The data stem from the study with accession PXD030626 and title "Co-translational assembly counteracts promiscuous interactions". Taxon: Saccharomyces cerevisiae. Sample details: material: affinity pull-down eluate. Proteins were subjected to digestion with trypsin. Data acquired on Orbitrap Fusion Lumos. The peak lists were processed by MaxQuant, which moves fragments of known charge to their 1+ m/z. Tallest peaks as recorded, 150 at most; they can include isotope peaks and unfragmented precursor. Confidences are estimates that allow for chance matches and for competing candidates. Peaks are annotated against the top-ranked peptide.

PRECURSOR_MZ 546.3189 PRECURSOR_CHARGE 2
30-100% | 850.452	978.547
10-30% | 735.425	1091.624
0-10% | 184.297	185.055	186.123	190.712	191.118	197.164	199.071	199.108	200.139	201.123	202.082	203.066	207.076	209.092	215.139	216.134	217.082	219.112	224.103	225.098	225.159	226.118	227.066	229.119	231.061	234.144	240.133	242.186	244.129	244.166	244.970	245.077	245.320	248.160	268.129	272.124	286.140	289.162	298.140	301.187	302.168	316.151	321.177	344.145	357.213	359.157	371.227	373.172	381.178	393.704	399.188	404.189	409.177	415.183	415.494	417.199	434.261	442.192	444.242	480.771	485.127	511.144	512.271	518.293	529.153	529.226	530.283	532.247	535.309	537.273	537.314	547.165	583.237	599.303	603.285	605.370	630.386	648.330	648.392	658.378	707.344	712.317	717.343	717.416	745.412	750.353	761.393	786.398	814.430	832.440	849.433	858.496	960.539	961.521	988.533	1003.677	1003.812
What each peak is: y2 +SK = 234.144, y3 +S = 321.177, y4 +L = 434.261, y5 +T = 535.309, y6 +L = 648.392, y7 +S = 735.425, y8 +D = 850.452, y9 +K = 978.547, b2 +IK = 242.186, b3 +D = 357.213, b4 +S = 444.242, b6 +LT = 658.378, b8 +LS = 858.496, y2-H2O = 216.134, y6-H2O = 630.386, y7-H2O = 717.416, y8-H2O = 832.440, y9-H2O = 960.539, y9-NH3 = 961.521, y9-H2O²⁺ = 480.771, b2-NH3 = 225.159, p-H2O²⁺ = 537.314, p = 1091.624, internal-DS-H2O = 185.055, internal-SL = 201.123, internal-DS = 203.066, internal-LT = 215.139, internal-KD = 244.129, internal-DSL-H2O = 298.140, internal-DSL = 316.151, internal-DSLT = 417.199
Candidate sequences:
* IKDSLTLSSK (secure, 99%)
Chemical formula: C47H86N12O17
Mass error: -0.1 ppm
Matched intensity: 71%
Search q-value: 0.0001
Measured neutral mass: 1090.623 Da
Stretches of unproven order: S9-K10